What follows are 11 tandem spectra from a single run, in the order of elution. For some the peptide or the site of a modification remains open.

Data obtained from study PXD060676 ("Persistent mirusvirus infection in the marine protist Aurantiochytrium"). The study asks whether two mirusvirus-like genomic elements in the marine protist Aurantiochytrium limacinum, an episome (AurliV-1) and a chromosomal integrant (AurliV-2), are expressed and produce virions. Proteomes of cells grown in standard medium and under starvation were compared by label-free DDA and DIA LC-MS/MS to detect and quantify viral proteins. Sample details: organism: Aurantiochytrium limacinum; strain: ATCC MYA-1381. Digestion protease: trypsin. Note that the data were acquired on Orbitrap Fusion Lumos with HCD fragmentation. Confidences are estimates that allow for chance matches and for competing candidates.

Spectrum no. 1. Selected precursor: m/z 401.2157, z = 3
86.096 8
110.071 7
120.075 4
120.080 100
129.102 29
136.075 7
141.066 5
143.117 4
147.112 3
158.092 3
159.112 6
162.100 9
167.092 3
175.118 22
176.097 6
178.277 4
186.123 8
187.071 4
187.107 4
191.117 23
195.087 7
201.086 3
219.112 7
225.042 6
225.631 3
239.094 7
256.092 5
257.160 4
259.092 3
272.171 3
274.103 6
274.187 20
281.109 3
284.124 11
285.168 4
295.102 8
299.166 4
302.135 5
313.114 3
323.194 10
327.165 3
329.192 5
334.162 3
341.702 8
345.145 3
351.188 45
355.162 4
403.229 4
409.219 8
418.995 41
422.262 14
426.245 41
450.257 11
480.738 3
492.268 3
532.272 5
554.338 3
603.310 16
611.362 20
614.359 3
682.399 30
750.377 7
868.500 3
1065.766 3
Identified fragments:
y1 +R: 175.118
y2 +V: 274.187
y3 +E: 403.229
y4 +E: 532.272
y5 +A: 603.310
y6 +F: 750.377
b3 +RGH: 351.188
b3++: 176.097
b4 +V: 450.257
b4++: 225.631
b5++ +F: 299.166
y1-NH3: 158.092
y2-NH3: 257.160
b3-NH3: 334.162
b3-H2O++: 167.092
a3: 323.194
a4: 422.262
internal-FA-CO: 191.117
internal-GH: 195.087
internal-AE: 201.086
internal-FA: 219.112
internal-EE: 259.092
immonium H: 110.071
immonium F: 120.080
Rank 1: RGHVFAEEVR selected as M+2
Assignment confidence: 99%
Next best: none
PTMs: none
Matched intensity: 49%
Bonds covered: 7 of 9
Precursor neutral mass: 1200.625 Da (M+2 peak)

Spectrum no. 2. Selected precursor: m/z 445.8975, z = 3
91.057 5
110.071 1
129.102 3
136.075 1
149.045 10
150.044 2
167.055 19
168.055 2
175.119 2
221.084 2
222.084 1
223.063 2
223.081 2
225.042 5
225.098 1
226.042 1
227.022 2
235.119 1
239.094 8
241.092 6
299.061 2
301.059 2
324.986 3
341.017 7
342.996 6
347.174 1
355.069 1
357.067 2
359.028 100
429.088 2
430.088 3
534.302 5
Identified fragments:
y1 +R: 175.119
y4 +PYV: 534.302
immonium H: 110.071
immonium Y: 136.075
Rank 1: GSPHSHAKPYVR
Assignment confidence: 35%
Next best: none
Precursor neutral mass: 1334.671 Da

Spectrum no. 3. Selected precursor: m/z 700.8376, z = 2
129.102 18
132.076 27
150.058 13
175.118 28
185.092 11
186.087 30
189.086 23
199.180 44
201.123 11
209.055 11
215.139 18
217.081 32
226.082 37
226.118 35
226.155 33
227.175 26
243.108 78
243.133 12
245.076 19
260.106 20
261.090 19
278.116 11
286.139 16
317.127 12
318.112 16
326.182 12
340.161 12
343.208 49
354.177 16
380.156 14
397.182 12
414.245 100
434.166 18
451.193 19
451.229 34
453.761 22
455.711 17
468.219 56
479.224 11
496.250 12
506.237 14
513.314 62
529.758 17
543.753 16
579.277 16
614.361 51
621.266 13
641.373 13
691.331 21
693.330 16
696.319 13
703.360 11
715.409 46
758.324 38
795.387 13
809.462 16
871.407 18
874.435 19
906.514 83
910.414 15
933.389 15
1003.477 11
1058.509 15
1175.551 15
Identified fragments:
y1 +R: 175.118
y4 +EAM: 506.237
y5 +D: 621.266
y6 +H: 758.324
y7 +I: 871.407
y9++ +SQ: 543.753
y10++ +A: 579.277
b2 +EL: 243.133
a2: 215.139
precursor-H2O++: 691.331
Rank 1: ELASQIHDEAMR selected as M+1
Assignment confidence: 90%
Next best: none
PTMs: none
Matched intensity: 12%
Bonds covered: 7 of 11
Precursor neutral mass: 1399.661 Da (M+1 peak)

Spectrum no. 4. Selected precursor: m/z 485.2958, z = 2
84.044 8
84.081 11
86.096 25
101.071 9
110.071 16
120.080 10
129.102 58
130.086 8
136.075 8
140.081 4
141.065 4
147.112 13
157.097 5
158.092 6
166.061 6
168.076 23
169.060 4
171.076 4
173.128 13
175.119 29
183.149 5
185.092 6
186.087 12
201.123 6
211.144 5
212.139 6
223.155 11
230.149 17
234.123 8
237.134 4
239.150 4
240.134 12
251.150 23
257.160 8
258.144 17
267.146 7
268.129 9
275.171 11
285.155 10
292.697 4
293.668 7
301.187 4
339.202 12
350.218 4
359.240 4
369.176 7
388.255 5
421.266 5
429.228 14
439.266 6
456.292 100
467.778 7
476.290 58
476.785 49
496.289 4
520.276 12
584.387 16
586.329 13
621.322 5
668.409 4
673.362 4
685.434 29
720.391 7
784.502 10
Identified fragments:
y1 +R: 175.119
y3 +AI: 359.240
y4 +P: 456.292
y5 +K: 584.387
y5++: 292.697
y6 +T: 685.434
y7 +V: 784.502
y8++ +G: 421.266
b2 +QG: 186.087
b3 +V: 285.155
y4-NH3: 439.266
y6-NH3: 668.409
b2-H2O: 168.076
b2-NH3: 169.060
b3-H2O: 267.146
b3-NH3: 268.129
b4-NH3: 369.176
b5-H2O: 496.289
a1: 101.071
a2: 158.092
a3: 257.160
precursor-H2O++: 476.290
precursor-NH3++: 476.785
internal-GV-CO: 129.102
internal-GV: 157.097
internal-VT-CO: 173.128
internal-VT: 201.123
internal-TK-H2O: 212.139
internal-TK: 230.149
internal-GVT-H2O: 240.134
internal-GVT: 258.144
immonium Q-NH3: 84.044
immonium K-NH3: 84.081
immonium L/I: 86.096
Rank 1: QGVTKPAIR
Assignment confidence: 99%
Next best: none
PTMs: none
Matched intensity: 71%
Bonds covered: 7 of 8
Precursor neutral mass: 968.577 Da

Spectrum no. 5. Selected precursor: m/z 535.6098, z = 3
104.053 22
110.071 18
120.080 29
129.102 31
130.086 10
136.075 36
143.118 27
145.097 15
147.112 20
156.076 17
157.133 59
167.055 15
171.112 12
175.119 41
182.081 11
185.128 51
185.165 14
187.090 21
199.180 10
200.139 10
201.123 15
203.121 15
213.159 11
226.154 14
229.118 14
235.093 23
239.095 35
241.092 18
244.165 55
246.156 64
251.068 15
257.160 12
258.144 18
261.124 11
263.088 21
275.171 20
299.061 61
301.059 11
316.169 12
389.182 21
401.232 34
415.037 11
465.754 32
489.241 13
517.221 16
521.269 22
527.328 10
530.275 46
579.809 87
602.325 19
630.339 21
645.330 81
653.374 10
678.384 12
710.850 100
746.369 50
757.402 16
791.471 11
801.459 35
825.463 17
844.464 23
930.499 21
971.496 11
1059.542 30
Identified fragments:
y1 +R: 175.119
y2 +A: 246.156
y4 +NE: 489.241
y5 +I: 602.325
y7 +GK(me): 801.459
y7++: 401.232
y8 +E: 930.499
y8++: 465.754
y9 +E: 1059.542
y9++: 530.275
y10++ +V: 579.809
y11++ +M: 645.330
y12++ +M: 710.850
y13++ +A: 746.369
b2 +LA: 185.128
b3 +M: 316.169
y9-H2O++: 521.269
a2: 157.133
internal-GK(me): 200.139
internal-VE-CO: 201.123
internal-VE: 229.118
internal-MM-CO: 235.093
internal-MM: 263.088
immonium M: 104.053
Rank 1: LAMMVEEGK(me)INEAR
Assignment confidence: 85%
Next best: none
PTMs: methylation on K9
Matched intensity: 54%
Bonds covered: 11 of 13
Precursor neutral mass: 1603.808 Da

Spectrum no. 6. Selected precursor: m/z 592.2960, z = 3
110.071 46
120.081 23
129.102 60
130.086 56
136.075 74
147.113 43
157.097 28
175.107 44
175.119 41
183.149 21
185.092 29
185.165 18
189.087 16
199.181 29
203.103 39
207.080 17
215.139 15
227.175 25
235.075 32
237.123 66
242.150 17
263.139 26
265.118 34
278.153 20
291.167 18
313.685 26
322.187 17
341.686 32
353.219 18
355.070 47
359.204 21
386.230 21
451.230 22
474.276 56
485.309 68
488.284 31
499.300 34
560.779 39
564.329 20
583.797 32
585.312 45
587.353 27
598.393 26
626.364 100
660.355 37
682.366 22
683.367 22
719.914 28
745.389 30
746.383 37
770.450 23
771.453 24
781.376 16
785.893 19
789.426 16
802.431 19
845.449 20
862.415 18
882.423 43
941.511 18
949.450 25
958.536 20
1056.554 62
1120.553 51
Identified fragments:
y1 +R: 175.119
y4 +ALE: 488.284
y5 +V: 587.353
y10: 1120.553
y10++: 560.779
y14++: 785.893
b2 +TT: 203.103
y8-NH3: 949.450
y10-CH4SO: 1056.554
b2-H2O: 185.092
a2: 175.107
immonium H: 110.071
Rank 1: TTELAHPGTM(ox)MVALER selected as M+2
Assignment confidence: 40%
Next best: TTELAHPGTMM(ox)VALER selected as M+2 (35%)
Too few site-determining ions to place the modification firmly.
Precursor neutral mass: 1773.866 Da (M+2 peak)

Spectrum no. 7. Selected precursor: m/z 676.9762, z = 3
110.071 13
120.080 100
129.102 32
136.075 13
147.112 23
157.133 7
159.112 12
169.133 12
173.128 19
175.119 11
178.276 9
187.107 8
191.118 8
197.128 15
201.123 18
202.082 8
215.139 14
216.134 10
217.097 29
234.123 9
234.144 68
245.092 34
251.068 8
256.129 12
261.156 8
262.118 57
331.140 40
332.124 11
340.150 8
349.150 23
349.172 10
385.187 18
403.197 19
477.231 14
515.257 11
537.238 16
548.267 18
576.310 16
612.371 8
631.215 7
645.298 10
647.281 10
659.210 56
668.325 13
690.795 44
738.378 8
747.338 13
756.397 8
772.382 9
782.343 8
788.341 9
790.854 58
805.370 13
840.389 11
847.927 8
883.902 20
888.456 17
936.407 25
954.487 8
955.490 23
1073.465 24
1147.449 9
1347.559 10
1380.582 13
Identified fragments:
y1 +K: 147.112
y2 +S: 234.144
y3 +D: 349.172
y5 +GA: 477.231
y6 +A: 548.267
y8 +QE: 805.370
y9 +M: 936.407
y10 +H: 1073.465
y10++: 537.238
y12++ +GY: 647.281
y13 +S: 1380.582
y13++: 690.795
y14++ +I: 747.338
y15++ +S: 790.854
y17++ +SV: 883.902
b2 +FN: 262.118
b3 +S: 349.150
y1-H2O: 129.102
y2-H2O: 216.134
y8-NH3: 788.341
y15-NH3++: 782.343
b2-NH3: 245.092
b3-H2O: 331.140
b3-NH3: 332.124
a2: 234.123
internal-SV-CO: 159.112
internal-SI-CO: 173.128
internal-SV: 187.107
internal-SI: 201.123
internal-NS: 202.082
immonium H: 110.071
immonium F: 120.080
immonium Y: 136.075
Rank 1: FNSVSISGYHMQEAGADSK selected as M+1
Assignment confidence: 99%
Next best: none
PTMs: none
Matched intensity: 66%
Bonds covered: 14 of 18
Precursor neutral mass: 2027.907 Da (M+1 peak)

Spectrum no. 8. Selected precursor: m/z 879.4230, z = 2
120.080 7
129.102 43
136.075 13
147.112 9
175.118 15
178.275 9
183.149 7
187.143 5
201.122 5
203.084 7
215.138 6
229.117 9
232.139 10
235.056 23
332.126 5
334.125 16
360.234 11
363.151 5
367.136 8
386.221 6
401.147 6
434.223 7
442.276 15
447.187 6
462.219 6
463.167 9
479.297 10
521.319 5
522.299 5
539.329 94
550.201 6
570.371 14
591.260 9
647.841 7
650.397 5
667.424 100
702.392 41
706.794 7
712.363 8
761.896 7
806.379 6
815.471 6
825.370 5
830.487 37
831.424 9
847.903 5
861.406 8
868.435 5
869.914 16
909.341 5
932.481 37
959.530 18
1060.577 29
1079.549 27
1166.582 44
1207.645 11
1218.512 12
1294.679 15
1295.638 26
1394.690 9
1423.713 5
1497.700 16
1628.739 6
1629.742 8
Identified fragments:
y1 +R: 175.118
y2 +G: 232.139
y4 +PL: 442.276
y5 +P: 539.329
y6 +Y: 702.392
y8 +TE: 932.481
y9 +F: 1079.549
y10 +S: 1166.582
y12 +VE: 1394.690
y13 +C: 1497.700
y14 +M: 1628.739
b3 +KMC: 363.151
b4 +V: 462.219
b5 +E: 591.260
b10: 1218.512
y5-NH3: 522.299
a4: 434.223
precursor-H2O++: 869.914
internal-VE-CO: 201.122
internal-CV: 203.084
internal-VE: 229.117
internal-MC: 235.056
internal-CVE: 332.126
internal-MCV: 334.125
internal-MCVE: 463.167
immonium F: 120.080
immonium Y: 136.075
y14 13C: 1629.742
Rank 1: KMCVESFTEYPPLGR selected as M+1
Assignment confidence: 99%
Next best: none
PTMs: none
Matched intensity: 50%
Bonds covered: 12 of 14
Precursor neutral mass: 1756.831 Da (M+1 peak)

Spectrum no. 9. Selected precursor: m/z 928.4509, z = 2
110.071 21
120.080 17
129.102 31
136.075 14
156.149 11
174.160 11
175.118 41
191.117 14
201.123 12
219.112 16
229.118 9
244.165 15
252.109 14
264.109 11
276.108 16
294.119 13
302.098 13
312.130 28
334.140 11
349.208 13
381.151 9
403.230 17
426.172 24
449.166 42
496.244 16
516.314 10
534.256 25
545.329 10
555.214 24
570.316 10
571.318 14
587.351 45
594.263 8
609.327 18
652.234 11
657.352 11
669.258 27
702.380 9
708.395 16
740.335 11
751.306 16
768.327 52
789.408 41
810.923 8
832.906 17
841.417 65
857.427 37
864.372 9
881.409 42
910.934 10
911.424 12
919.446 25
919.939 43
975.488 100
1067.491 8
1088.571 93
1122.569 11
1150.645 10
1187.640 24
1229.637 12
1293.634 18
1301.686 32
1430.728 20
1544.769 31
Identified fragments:
y3 +TTK: 349.208
y4 +M(ox): 496.244
y5 +L: 609.327
y6 +V: 708.395
y10: 1122.569
y12 +GN: 1293.634
b2 +FA: 219.112
b3 +D: 334.140
b4 +D: 449.166
y1-H2O: 129.102
y5-CH4SO: 545.329
y12-CH4SO: 1229.637
a2: 191.117
immonium F: 120.080
Rank 1: FADDIGNGEEVVLM(ox)TTK selected as M+1
Assignment confidence: 90%
Next best: none
PTMs: oxidation on M14
Matched intensity: 17%
Bonds covered: 9 of 16
Precursor neutral mass: 1854.887 Da (M+1 peak)

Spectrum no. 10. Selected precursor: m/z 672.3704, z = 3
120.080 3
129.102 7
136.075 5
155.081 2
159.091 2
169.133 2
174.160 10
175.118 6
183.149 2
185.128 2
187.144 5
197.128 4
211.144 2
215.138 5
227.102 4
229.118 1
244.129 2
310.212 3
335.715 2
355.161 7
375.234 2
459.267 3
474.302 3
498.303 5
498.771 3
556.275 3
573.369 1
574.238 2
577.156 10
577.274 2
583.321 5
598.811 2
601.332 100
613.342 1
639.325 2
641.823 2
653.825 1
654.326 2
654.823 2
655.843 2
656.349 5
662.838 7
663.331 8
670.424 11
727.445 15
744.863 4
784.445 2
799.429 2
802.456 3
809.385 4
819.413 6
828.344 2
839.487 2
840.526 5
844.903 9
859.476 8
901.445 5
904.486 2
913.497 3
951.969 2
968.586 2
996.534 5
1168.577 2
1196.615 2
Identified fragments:
y1 +R: 175.118
y3 +LS: 375.234
y4 +V: 474.302
y5 +V: 573.369
y6 +P: 670.424
y6++: 335.715
y7 +G: 727.445
y8 +L: 840.526
b5: 656.349
b6 +Y: 819.413
b2-H2O++: 120.080
b5-NH3: 639.325
immonium Y: 136.075
immonium W: 159.091
Rank 1: KQWNVYPEELGPVVLSR selected as M+1
Assignment confidence: 90%
Next best: none
PTMs: none
Matched intensity: 20%
Bonds covered: 9 of 16
Precursor neutral mass: 2014.089 Da (M+1 peak)

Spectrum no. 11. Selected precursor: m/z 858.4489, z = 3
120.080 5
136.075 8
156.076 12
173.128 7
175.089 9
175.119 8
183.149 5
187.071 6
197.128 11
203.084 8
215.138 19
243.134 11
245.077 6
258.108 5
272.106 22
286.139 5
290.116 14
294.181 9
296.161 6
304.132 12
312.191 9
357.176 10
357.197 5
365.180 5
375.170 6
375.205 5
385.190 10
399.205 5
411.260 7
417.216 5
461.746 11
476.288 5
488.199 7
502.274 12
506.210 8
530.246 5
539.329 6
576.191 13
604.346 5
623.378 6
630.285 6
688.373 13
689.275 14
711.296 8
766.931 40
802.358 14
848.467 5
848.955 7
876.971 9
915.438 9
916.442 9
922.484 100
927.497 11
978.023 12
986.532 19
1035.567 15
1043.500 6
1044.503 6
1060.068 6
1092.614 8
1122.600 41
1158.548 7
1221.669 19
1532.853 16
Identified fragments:
y1 +R: 175.119
y5: 502.274
y7 +SV: 688.373
y9 +PH: 922.484
y9++: 461.746
y10 +L: 1035.567
y11 +S: 1122.600
b2 +MA: 203.084
b3 +S: 290.116
b3-H2O: 272.106
b4-H2O: 385.190
a2: 175.089
immonium Y: 136.075
Rank 1: MASISLQVGYP(ox)TLASLPHSVGNGVR selected as M+3
Assignment confidence: 85%
Next best: none
PTMs: oxidation on P11
Matched intensity: 37%
Bonds covered: 8 of 24
Precursor neutral mass: 2572.325 Da (M+3 peak)